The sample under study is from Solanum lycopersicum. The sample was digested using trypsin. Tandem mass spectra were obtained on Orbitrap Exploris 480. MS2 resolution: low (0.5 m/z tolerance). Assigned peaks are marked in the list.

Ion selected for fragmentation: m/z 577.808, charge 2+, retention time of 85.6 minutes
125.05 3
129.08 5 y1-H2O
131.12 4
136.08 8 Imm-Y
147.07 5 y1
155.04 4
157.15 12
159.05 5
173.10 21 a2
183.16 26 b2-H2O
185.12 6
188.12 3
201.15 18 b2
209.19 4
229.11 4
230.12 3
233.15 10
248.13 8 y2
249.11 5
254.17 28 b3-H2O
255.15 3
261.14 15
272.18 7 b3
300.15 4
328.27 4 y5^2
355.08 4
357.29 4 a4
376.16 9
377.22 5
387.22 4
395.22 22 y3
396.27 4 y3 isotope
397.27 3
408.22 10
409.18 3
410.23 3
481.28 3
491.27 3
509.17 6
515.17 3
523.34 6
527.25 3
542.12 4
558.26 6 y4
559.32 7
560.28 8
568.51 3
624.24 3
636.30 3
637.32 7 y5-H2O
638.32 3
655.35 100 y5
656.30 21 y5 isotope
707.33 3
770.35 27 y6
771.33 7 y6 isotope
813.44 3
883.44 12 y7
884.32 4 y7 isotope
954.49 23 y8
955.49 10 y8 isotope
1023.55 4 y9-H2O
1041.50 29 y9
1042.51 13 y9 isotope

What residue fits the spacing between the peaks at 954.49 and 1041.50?
Here the gap is 87.01, a match for serine (S) with its residue mass of 87.03.

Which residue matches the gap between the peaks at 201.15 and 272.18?
For a gap of 71.03, the match is alanine (A), with residue mass 71.04.

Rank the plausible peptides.
1. LSAIDPYFTK 0.99

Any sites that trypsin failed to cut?
No site was missed.

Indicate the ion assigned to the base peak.
m/z 655.35: y5, the last 5 residues (PYFTK), charge 1+.

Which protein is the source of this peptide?
Uncharacterized protein (A0A3Q7GMW1), residues 321 to 330; the same sequence is also encoded elsewhere (other genes: 1).